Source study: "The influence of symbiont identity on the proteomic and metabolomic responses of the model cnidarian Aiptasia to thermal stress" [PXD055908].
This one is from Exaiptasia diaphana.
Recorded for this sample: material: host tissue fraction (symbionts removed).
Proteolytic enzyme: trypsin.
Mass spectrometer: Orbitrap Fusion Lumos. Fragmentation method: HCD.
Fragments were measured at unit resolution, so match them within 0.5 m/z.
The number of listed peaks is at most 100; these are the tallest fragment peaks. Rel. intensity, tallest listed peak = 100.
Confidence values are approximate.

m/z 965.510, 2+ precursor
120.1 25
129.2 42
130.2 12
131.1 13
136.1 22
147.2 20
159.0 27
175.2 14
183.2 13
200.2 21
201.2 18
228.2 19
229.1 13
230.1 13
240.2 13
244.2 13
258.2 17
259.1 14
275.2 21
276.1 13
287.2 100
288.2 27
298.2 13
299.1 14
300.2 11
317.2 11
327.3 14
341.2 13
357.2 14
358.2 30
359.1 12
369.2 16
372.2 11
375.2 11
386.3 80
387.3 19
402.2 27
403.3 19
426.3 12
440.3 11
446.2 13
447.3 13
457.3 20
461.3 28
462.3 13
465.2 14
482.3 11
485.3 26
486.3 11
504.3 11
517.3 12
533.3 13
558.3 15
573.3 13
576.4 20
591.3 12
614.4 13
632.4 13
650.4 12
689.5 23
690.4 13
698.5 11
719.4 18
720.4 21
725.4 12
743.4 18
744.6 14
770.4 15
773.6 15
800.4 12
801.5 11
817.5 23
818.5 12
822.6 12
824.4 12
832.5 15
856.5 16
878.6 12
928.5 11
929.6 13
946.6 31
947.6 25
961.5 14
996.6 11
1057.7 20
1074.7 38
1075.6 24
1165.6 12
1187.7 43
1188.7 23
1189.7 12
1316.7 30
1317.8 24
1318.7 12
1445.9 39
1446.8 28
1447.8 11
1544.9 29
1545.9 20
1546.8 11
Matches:
1. SAQVVEELQEQLDSVKK | firm, 99%
Formula: C82H140N22O31; Calculated mass: 1929.0055 Da; Explained intensity: 51%; Taxon: Exaiptasia diaphana; Neutral mass: 1929.005 Da; Order taken from the database: S1-A2, S14-V15
Peak annotations: y1-18 = 129.2, a2 = 131.1, y1 = 147.2, b2 = 159.0, y2 = 275.2, b3 = 287.2, b4-17 = 369.2, b4 = 386.3, b4 M+1 = 387.3, a5 = 457.3, y4 = 461.3, b5 = 485.3, b5 M+1 = 486.3, y5-18 = 558.3, y5 = 576.4, b6 = 614.4, y6 = 689.5, y6 M+1 = 690.4, b7-18 = 725.4, b7 = 743.4, y7 = 817.5, y7 M+1 = 818.5, y14^2 = 822.6, b8 = 856.5, y8-17 = 929.6, y8 = 946.6, y9-17 = 1057.7, y9 = 1074.7, y9 M+1 = 1075.6, y10 = 1187.7, y10 M+1 = 1188.7, y11 = 1316.7, y11 M+1 = 1317.8, y12 = 1445.9, y12 M+1 = 1446.8, y13 = 1544.9, y13 M+1 = 1545.9